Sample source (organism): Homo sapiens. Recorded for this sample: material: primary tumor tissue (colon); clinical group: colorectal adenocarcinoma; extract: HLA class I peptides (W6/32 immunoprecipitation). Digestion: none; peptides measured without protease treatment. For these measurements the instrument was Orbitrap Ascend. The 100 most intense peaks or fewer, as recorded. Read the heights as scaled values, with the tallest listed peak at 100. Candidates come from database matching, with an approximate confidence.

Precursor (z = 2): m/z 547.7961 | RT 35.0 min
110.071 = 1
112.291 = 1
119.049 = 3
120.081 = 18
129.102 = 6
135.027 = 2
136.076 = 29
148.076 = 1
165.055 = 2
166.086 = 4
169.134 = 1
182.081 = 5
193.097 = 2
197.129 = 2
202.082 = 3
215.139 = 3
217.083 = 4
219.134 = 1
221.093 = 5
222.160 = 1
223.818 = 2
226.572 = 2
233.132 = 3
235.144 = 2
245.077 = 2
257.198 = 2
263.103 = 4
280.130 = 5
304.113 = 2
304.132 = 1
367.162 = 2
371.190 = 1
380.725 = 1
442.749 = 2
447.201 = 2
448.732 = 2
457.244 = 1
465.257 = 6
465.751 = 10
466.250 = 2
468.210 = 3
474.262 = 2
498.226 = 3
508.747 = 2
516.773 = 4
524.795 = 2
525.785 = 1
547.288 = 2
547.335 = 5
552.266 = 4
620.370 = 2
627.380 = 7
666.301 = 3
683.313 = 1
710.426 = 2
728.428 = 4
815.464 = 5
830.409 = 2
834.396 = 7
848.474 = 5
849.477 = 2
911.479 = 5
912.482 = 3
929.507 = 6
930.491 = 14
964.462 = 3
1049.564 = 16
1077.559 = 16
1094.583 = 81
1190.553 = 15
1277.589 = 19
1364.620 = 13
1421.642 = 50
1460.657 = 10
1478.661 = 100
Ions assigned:
120.081 → Imm-F
148.076 → y1-18
166.086 → y1
257.198 → b2
263.103 → y2-17
280.130 → y2
367.162 → y3
465.257 → b8^2
468.210 → y4
627.380 → b5
710.426 → b6-18
728.428 → b6
815.464 → b7
929.507 → b8
1094.583 → precursor
Shortlist:
* KKQEITSNF | 90%
Modified residues: none; Elemental formula: C48H79N13O16; Calculated mass: 1093.5768 Da; Bonds covered: 5 of 8; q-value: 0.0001; Protein match: Lysine-specific demethylase 7A (KDM7A, Q6ZMT4); Species: Homo sapiens